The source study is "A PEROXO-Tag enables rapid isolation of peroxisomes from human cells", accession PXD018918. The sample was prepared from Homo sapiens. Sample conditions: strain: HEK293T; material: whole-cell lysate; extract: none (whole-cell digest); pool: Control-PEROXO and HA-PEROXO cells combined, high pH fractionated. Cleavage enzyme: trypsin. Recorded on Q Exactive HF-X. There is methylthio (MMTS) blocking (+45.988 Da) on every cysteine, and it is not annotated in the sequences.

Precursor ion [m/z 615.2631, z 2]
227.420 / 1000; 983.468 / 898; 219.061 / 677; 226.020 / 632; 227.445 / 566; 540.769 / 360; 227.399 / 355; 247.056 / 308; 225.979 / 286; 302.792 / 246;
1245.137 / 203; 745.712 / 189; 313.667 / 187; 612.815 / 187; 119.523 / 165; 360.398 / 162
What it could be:
1) CPPCTFLTQK - 60%
Assignments:
219.061  a2+
247.056  b2+
540.769  y9++
983.468  y8+